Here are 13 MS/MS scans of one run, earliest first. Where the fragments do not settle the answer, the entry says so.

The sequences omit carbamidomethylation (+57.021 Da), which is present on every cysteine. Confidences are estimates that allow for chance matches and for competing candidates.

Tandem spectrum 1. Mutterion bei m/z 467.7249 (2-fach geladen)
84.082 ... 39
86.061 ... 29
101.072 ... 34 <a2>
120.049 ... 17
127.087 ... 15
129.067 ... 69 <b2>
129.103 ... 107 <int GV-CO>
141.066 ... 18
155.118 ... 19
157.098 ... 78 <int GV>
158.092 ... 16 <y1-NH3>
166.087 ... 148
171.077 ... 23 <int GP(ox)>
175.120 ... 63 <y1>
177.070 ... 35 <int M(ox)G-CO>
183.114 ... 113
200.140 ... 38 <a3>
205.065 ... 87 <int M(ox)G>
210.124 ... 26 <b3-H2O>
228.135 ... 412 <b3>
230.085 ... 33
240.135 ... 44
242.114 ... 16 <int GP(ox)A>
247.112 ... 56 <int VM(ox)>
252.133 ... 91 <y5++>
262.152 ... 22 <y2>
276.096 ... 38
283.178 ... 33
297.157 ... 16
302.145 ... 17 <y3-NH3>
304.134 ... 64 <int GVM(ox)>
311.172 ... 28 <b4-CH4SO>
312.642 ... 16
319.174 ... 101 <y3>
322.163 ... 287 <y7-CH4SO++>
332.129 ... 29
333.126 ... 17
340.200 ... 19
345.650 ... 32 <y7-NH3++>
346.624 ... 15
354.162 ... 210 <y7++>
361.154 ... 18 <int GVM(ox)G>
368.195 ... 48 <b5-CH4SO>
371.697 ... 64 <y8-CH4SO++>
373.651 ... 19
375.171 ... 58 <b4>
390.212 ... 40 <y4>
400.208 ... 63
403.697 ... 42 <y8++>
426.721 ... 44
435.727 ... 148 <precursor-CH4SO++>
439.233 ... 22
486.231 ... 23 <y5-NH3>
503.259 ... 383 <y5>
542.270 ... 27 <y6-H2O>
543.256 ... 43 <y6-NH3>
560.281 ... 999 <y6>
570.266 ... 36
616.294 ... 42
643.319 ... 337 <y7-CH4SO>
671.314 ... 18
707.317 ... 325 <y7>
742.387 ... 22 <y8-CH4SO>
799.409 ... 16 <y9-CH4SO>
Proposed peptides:
  AGVM(ox)GP(ox)AGSR 0.90
Modified residues: oxidation on M4 and oxidation on P6 | Theoretical neutral mass: 933.4338 Da | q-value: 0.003 | Precursor neutral mass: 933.435 Da

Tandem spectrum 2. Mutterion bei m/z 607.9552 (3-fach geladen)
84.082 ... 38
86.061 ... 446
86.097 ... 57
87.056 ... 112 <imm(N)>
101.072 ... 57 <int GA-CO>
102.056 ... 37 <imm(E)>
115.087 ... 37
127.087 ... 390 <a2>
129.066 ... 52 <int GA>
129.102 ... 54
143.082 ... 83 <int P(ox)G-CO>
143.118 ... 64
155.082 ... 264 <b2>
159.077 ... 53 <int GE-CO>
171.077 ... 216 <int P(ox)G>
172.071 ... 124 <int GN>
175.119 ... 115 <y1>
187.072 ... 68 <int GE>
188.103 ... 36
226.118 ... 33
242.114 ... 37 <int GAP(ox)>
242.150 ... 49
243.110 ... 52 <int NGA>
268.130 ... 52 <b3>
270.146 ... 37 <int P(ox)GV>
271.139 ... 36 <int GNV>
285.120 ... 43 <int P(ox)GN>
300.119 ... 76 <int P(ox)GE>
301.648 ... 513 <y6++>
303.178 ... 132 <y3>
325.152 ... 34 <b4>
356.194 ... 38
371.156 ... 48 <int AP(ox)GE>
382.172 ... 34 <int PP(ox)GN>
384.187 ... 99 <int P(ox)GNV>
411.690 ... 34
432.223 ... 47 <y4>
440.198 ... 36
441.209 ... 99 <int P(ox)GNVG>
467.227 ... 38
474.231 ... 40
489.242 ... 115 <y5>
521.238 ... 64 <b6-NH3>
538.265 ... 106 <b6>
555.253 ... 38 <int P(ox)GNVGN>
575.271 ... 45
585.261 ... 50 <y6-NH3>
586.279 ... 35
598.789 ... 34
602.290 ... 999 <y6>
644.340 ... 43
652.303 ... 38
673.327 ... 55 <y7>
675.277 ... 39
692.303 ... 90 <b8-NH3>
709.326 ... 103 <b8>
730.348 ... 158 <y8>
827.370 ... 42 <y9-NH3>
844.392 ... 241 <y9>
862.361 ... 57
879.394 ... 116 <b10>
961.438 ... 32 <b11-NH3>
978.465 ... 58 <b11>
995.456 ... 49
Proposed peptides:
  GPP(ox)GNVGNP(ox)GVNGAP(ox)GEAGR 0.70
Precursor neutral mass: 1820.844 Da

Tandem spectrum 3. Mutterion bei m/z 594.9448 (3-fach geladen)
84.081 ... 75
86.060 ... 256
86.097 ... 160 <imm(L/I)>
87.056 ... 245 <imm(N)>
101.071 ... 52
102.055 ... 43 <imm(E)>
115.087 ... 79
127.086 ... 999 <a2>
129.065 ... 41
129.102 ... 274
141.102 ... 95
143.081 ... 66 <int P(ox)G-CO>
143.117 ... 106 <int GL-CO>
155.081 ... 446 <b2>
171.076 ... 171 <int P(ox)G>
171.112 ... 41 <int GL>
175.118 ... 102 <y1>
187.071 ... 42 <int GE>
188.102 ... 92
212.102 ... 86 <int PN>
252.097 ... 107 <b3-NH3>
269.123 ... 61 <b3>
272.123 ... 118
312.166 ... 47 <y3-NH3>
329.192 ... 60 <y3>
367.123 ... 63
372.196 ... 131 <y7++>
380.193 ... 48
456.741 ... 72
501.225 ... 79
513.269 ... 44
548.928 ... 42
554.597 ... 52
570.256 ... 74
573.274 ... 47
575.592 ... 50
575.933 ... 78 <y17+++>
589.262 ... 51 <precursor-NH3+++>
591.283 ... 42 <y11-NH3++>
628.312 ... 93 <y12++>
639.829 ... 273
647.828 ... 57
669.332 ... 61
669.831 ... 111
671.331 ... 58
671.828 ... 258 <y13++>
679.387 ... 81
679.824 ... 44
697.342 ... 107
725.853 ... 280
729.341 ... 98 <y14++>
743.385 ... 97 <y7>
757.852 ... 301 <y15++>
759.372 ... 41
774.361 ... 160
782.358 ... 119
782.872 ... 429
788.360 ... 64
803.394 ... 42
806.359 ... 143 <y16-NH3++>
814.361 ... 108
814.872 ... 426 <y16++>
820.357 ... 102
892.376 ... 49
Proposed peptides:
  GPNGDSGRP(ox)GEP(ox)GLMGPR 0.30
  GPNGDSGRP(ox)GEPGLM(ox)GPR 0.05
  GPNGDSGRP(ox)GEPGIM(ox)GPR 0.05
Precursor neutral mass: 1781.813 Da

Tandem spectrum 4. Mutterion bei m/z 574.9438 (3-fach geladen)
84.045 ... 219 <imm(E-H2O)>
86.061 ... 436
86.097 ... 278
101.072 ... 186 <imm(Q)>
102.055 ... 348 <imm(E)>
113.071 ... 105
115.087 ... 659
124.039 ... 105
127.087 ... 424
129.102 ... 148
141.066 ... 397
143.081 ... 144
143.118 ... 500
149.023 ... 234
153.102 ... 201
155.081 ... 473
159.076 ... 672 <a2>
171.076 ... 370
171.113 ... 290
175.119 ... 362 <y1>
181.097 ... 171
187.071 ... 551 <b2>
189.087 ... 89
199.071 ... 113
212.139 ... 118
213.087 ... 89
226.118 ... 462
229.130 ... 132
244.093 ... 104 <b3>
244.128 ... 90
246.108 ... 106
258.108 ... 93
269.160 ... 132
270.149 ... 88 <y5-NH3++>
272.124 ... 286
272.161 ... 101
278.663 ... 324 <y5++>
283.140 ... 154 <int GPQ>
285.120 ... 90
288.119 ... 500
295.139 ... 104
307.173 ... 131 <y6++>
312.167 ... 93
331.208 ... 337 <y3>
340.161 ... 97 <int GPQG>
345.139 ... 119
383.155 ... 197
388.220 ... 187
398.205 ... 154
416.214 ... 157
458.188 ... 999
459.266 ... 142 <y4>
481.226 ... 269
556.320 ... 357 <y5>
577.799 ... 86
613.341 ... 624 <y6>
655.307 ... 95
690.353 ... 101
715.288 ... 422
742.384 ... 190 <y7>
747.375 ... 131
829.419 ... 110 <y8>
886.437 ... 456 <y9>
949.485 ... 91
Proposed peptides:
  GEGGPQ(deam)GPRGSEGPQGVR 0.85
Modified residues: deamidation on Q6 | Theoretical neutral mass: 1721.8081 Da | Precursor neutral mass: 1721.810 Da

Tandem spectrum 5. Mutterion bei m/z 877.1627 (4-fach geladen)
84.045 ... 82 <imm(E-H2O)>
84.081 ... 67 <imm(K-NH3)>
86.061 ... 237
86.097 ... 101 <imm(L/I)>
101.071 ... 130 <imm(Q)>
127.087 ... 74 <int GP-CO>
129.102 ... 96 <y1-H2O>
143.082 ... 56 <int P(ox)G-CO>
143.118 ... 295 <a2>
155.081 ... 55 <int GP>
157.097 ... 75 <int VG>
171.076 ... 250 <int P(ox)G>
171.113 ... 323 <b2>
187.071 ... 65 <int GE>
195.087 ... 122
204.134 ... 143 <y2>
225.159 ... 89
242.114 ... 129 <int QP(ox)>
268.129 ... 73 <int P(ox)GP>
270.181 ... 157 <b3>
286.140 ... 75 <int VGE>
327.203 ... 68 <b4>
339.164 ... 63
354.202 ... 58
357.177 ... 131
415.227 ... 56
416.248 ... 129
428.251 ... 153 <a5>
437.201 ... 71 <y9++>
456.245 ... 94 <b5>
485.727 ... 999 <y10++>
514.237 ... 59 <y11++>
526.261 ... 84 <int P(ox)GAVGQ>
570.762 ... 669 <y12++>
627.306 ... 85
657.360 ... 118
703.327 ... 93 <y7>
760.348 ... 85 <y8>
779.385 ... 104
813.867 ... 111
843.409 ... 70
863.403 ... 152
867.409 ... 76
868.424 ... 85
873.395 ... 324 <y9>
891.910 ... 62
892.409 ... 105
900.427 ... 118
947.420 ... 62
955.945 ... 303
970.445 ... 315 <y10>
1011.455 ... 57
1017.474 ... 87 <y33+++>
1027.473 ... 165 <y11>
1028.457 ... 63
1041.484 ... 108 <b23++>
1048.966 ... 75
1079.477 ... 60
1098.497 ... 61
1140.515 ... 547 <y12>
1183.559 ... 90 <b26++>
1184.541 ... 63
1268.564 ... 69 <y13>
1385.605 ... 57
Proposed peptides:
  GLVGEP(ox)GP(ox)AGSKGESGNKGEP(ox)GAVGQP(ox)GPP(ox)GPSGEEGK 0.30
Precursor neutral mass: 3504.622 Da

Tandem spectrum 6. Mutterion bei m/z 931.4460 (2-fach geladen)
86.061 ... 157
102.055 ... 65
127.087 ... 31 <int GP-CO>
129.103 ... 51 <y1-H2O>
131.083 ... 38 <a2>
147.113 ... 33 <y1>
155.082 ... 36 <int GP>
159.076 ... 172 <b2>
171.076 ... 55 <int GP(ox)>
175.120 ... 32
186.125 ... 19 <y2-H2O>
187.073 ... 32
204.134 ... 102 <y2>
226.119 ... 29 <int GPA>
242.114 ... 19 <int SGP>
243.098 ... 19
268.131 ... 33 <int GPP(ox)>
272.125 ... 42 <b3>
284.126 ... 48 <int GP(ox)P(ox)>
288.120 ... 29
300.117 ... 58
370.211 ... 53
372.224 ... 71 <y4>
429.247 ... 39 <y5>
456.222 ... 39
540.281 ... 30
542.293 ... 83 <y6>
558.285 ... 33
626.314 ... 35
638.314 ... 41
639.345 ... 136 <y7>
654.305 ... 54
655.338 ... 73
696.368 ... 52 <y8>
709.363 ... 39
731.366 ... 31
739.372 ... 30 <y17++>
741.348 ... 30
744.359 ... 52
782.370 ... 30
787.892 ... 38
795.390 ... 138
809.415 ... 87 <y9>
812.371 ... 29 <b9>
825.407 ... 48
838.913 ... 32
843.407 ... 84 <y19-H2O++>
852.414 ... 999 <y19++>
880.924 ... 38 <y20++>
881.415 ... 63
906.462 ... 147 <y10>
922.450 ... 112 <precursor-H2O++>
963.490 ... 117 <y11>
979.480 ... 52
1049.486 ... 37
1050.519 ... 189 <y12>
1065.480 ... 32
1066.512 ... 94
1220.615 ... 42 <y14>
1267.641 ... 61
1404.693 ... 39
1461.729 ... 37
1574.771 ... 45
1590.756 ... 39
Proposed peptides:
  TGP(ox)P(ox)GP(ox)SGISGPP(ox)GPP(ox)GPAGK 0.75
Precursor neutral mass: 1860.877 Da

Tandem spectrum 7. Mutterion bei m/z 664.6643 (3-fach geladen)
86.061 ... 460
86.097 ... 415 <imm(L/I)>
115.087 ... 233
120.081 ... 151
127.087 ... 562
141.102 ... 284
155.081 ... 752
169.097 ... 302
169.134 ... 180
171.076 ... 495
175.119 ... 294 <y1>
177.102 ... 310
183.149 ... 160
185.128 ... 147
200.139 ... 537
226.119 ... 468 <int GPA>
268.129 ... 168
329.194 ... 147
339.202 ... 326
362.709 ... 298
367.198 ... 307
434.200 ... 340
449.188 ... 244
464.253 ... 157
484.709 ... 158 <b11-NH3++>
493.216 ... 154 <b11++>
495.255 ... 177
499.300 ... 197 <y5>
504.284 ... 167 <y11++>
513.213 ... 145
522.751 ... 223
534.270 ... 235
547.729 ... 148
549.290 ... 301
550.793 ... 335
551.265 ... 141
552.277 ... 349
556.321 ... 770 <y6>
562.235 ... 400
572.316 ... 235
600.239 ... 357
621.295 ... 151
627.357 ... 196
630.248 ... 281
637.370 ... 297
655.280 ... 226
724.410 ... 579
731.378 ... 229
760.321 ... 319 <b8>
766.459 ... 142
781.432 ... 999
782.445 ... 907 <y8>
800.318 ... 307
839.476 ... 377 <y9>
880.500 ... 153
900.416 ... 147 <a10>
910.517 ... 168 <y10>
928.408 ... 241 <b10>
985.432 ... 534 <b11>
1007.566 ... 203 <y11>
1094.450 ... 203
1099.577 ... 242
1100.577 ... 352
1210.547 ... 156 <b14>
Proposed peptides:
  SGDRGETGPAGPAGP(ox)IGPVGAR 0.40
Precursor neutral mass: 1990.971 Da

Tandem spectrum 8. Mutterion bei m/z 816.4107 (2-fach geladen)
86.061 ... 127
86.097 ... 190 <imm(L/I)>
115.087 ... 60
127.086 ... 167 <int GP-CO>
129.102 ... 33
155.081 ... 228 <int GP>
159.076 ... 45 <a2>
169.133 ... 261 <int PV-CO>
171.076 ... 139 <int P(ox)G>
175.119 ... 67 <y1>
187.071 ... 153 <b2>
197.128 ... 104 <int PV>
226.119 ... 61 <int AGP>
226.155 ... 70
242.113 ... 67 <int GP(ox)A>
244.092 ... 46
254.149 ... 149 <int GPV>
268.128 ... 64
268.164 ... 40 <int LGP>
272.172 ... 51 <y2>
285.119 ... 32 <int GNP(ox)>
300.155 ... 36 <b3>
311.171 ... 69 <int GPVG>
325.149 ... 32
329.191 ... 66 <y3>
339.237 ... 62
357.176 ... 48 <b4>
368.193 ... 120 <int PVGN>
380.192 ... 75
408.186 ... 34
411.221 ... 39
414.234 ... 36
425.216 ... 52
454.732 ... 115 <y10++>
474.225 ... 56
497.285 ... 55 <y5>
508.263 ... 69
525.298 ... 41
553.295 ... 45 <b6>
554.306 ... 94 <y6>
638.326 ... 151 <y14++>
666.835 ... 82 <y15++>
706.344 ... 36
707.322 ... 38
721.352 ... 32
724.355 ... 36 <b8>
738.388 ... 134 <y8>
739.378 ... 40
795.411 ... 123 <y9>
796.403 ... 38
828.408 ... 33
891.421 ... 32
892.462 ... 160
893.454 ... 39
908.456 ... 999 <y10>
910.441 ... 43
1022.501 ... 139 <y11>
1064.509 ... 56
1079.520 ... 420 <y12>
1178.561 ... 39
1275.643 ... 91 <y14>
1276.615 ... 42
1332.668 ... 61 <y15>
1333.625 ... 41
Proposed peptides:
  GELGPVGNP(ox)GP(ox)AGPAGPR 0.35
  GEIGPVGNP(ox)GP(ox)AGPAGPR 0.35
The sequence fits with Ile and with Leu.
Precursor neutral mass: 1630.807 Da

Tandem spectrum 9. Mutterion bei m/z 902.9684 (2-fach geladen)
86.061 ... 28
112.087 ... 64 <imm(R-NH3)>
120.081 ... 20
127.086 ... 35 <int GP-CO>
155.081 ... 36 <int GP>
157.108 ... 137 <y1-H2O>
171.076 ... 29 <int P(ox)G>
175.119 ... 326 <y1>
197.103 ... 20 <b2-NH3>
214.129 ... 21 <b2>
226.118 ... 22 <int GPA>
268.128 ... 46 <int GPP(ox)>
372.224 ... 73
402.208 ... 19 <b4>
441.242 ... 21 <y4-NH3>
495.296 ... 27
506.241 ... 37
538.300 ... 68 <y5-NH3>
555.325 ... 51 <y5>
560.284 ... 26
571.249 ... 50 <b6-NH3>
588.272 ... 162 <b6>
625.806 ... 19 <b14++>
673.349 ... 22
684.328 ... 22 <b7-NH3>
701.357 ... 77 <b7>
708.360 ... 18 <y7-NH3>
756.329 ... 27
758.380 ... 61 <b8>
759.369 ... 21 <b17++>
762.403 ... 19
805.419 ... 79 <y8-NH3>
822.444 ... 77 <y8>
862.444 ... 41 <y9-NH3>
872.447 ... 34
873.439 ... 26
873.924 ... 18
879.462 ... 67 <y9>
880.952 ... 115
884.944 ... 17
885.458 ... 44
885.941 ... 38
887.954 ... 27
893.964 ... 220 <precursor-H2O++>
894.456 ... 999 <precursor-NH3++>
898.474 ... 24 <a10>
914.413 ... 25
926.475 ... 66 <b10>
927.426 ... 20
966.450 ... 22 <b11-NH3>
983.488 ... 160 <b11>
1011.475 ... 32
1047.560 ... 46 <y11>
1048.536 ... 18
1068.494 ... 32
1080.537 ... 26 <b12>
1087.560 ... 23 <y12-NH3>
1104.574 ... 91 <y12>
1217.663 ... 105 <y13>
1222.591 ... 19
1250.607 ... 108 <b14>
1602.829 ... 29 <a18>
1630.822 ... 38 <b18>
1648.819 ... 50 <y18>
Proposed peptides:
  RGSTGEIGPAGPP(ox)GPP(ox)GLR 0.70
Precursor neutral mass: 1803.922 Da

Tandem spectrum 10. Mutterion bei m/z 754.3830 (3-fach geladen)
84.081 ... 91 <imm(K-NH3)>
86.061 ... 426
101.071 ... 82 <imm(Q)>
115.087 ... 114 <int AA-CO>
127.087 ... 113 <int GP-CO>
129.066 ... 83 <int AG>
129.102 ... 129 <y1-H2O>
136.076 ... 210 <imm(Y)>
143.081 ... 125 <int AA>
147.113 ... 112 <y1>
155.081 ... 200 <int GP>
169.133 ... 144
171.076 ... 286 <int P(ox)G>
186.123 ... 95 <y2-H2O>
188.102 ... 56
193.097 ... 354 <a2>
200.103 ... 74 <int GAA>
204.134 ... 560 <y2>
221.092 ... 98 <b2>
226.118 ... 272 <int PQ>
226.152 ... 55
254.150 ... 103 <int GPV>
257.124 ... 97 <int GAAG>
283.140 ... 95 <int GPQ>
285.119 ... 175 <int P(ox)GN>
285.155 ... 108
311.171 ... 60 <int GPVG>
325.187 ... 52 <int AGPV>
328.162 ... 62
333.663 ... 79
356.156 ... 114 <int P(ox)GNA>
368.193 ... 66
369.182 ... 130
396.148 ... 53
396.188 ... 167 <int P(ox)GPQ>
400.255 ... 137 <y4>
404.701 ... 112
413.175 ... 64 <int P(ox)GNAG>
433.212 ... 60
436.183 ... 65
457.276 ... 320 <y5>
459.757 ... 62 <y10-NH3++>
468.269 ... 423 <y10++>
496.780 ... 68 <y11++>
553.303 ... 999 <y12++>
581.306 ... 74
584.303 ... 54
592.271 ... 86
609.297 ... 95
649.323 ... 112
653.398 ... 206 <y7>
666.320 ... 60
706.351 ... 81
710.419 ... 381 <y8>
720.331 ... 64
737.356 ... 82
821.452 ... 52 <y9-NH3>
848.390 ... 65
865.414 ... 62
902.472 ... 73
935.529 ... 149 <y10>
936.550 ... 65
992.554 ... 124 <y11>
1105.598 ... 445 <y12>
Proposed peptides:
  GYP(ox)GNAGPVGAAGAP(ox)GPQGPVGPVGK 0.30
Precursor neutral mass: 2260.127 Da

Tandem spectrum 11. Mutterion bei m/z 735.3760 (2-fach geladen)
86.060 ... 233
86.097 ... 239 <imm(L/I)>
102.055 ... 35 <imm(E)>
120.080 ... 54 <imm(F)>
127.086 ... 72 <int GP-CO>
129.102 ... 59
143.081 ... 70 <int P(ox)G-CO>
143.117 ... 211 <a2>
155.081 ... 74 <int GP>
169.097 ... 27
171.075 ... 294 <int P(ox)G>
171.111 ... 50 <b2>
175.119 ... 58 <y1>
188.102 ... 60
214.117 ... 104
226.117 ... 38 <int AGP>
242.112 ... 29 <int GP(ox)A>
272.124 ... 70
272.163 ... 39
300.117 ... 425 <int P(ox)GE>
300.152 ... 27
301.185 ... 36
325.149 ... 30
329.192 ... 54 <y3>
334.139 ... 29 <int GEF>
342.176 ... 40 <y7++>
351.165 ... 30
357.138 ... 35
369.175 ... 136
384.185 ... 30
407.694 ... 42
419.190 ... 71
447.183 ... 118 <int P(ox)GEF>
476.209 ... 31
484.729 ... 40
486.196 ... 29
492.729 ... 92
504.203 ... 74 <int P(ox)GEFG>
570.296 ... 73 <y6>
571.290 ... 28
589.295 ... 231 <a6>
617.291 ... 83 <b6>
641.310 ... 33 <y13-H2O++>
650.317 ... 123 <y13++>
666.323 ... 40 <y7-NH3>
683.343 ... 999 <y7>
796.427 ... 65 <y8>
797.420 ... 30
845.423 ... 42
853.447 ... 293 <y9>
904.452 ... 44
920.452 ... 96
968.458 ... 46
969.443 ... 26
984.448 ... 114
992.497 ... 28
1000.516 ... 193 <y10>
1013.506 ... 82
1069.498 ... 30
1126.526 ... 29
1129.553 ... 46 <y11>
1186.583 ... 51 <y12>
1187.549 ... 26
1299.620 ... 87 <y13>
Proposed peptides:
  GIP(ox)GEFGLP(ox)GP(ox)AGPR 0.35
  GLP(ox)GEFGLP(ox)GP(ox)AGPR 0.35
The sequence fits with Ile and with Leu.
Precursor neutral mass: 1468.737 Da

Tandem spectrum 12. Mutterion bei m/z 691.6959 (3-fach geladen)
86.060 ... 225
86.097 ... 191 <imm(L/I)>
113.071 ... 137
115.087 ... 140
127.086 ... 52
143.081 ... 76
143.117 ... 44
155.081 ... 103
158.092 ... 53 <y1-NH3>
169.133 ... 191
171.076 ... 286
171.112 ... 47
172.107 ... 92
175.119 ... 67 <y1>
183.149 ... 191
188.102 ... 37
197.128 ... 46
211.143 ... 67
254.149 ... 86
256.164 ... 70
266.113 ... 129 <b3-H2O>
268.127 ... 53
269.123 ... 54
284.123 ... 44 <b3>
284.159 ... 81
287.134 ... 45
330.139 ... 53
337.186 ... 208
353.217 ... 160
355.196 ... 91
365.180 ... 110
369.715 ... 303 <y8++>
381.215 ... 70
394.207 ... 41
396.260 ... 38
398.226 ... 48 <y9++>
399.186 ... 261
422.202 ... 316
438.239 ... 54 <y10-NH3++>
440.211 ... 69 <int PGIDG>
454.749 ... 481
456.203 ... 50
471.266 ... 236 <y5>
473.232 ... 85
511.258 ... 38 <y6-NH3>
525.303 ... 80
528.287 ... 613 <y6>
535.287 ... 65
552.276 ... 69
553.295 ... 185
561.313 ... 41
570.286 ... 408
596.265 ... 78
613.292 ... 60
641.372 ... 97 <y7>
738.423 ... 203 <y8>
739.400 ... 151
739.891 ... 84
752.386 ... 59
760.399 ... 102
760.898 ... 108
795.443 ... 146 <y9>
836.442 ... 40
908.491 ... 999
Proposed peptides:
  EGPMGLPGIDGRPGPIGPAGAR picked at isotope +1 0.90
Modified residues: none | Theoretical neutral mass: 2071.0633 Da | Precursor neutral mass: 2072.066 Da (M+1 peak)

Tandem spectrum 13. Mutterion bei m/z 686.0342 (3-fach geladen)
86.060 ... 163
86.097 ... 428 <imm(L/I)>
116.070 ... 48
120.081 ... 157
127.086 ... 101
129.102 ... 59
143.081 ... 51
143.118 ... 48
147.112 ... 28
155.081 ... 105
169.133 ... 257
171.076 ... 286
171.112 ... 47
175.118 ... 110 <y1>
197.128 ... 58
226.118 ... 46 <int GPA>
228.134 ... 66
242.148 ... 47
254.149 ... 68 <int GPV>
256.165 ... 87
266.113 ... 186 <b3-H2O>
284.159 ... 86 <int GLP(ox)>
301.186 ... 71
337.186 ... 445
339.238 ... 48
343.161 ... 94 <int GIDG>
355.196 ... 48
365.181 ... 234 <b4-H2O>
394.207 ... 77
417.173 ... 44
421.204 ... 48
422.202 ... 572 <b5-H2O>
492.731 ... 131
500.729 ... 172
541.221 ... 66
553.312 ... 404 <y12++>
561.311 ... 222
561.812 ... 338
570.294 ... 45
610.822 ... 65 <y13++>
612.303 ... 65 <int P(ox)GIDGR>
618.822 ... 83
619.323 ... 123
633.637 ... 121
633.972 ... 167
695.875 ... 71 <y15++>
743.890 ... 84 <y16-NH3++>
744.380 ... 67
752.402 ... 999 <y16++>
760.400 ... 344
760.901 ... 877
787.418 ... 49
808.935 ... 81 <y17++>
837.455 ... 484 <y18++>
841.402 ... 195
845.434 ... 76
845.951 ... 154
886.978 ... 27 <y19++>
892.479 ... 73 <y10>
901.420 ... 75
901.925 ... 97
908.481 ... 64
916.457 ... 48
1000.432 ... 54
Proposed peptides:
  EGPVGLP(ox)GIDGRPGPIGPAGAR 0.20
  EGPVGLPGIDGRP(ox)GPIGPAGAR 0.10
  EGPVGIPGIDGRP(ox)GPIGPAGAR 0.10
Precursor neutral mass: 2055.081 Da

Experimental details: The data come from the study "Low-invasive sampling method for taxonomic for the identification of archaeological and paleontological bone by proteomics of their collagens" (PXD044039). The sample: material: bone. Protein cleavage by trypsin. Acquisition instrument: Q Exactive Plus.